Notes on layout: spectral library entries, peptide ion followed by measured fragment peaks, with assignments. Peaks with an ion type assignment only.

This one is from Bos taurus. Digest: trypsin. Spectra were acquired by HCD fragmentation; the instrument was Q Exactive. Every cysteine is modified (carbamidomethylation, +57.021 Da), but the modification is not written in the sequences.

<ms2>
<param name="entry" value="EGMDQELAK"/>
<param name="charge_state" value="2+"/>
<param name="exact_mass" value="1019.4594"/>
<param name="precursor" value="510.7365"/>
<moz>147.113 157.133 169.061 185.128 187.071 218.150 244.092 300.100 331.233 373.135 415.127 432.155 442.269 460.277 501.731 543.185 571.310 588.335 672.230 686.338 703.362 834.405 891.425</moz>
<abundance>0.51 0.27 0.17 0.28 0.12 0.53 0.15 0.47 0.28 0.11 0.18 0.10 0.13 0.31 0.13 0.13 0.33 0.33 0.22 0.19 1.00 0.19 0.17</abundance>
<assignment>"y1" "int(LA-CO)" "b2-H2O" "int(LA)" "b2" "y2" "int(DQ)" "b3-H2O" "y3" "int(DQE)" "b4-H2O" "int(GMDQ)" "y4-H2O" "y4" "prec-H2O²⁺" "b5-H2O" "y5-NH3" "y5" "b6-H2O" "y6-NH3" "y6" "y7" "y8"</assignment>
</ms2>
Estimated confidence: secure, 99%

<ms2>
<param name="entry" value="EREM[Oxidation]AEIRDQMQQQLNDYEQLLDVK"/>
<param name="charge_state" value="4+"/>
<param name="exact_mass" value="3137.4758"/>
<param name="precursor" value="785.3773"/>
<moz>147.112 246.182 361.209 470.261 554.581 587.378 597.271 637.797 703.323 767.341 831.369 844.474 895.401 924.434 924.931 951.948 1007.531 1066.483 1122.561 1123.550 1236.618</moz>
<abundance>0.39 0.24 0.31 0.79 0.19 0.16 0.17 0.27 1.00 0.83 0.57 0.29 0.76 0.28 0.39 0.25 0.22 0.29 0.38 0.17 0.50</abundance>
<assignment>"y1" "y2" "y3" "int(QLLD)" "b13³⁺" "y5" "b14³⁺" "b10²⁺" "b11²⁺" "b12²⁺" "b13²⁺" "y7" "b14²⁺" "y15-NH3²⁺" "y15-NH3²⁺ iso1" "b15²⁺" "y8" "b17²⁺" "y9" "y18-H2O²⁺" "y10"</assignment>
</ms2>
Estimated confidence: probable, 90%
Competing matches: EREMAEIRDQM[Oxidation]QQQLNDYEQLLDVK [outside chance, 5%]

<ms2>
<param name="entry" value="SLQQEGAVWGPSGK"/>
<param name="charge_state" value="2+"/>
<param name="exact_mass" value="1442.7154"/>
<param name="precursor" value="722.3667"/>
<moz>147.113 173.129 187.107 201.124 329.184 388.222 445.240 613.302 631.321 713.370 730.393 801.430 858.447 987.490 1098.533 1115.546</moz>
<abundance>0.56 0.71 0.50 0.35 0.25 0.37 1.00 0.85 0.97 0.37 0.26 0.18 0.97 0.61 0.42 0.62</abundance>
<assignment>"y1" "a2" "y2-NH3" "b2" "b3" "y4" "y5" "y6-H2O" "y6" "prec-H2O²⁺" "y7" "y8" "y9" "y10" "y11-NH3" "y11"</assignment>
</ms2>
Estimated confidence: secure, 99%

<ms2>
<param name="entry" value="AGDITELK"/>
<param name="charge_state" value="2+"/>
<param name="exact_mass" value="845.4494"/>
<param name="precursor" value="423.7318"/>
<moz>147.113 244.093 260.197 344.180 371.229 389.237 490.287 603.371 718.399 775.421</moz>
<abundance>0.58 0.52 0.61 0.14 0.19 0.18 0.85 0.49 0.62 1.00</abundance>
<assignment>"y1" "b3" "y2" "int(ITE)" "y3-H2O" "y3" "y4" "y5" "y6" "y7"</assignment>
</ms2>
Estimated confidence: secure, 99%

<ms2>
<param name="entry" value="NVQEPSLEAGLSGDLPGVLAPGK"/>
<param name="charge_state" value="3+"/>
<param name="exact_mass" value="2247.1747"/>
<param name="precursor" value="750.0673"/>
<moz>147.113 186.124 214.118 254.150 258.109 260.087 298.176 301.188 342.174 369.729 372.225 438.271 471.218 485.311 738.454 897.423 1023.592 1025.496 1110.622</moz>
<abundance>0.29 0.40 0.16 0.21 0.14 0.13 0.12 1.00 0.20 0.23 0.41 0.19 0.24 0.19 0.80 0.18 0.26 0.22 0.18</abundance>
<assignment>"y1" "a2" "b2" "int(PGV)" "int(EAG)" "int(SGD)" "int(PSL)" "y3" "b3" "y8²⁺" "y4" "int(PGVLA)" "b4" "y5" "y8" "b8" "y11" "b10" "y12"</assignment>
</ms2>
Estimated confidence: secure, 99%